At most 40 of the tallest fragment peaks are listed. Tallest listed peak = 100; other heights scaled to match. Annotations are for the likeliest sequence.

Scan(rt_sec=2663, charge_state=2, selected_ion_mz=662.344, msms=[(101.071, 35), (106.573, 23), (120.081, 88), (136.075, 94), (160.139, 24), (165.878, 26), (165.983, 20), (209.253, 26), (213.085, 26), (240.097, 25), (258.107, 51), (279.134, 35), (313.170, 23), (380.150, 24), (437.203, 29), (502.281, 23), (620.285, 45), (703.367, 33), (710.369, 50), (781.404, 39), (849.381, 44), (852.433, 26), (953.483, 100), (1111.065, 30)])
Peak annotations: [(101.071, "a1"), (136.075, "imm(Y)"), (240.097, "b2-H2O"), (258.107, "b2"), (710.369, "y6"), (781.404, "y7"), (852.433, "y8"), (953.483, "y9")]
Rank 1: QEITAAGYTELK 0.90
PTMs: none | Molecular formula: C58H94N14O21 | Explained intensity: 45% | Backbone bonds with an ion: 5 of 11 | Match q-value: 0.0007 | Source protein: Bacilliredoxin BrxB (brxB, A0A1Y0XGW5) | Location: 18-29 | Protein's organism: Bacillus amyloliquefaciens

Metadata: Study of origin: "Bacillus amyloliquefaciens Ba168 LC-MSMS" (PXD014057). The sample was obtained from Bacillus amyloliquefaciens. The sample: strain: Ba168 (CGMCC 6462); material: culture supernatant proteins; medium: inorganic nitrogen medium (glucose, ammonium sulfate); time: 72 h; extract: ammonium sulfate precipitate, tryptic digest. Enzymatic digestion was performed using trypsin. Source instrument: Q Exactive.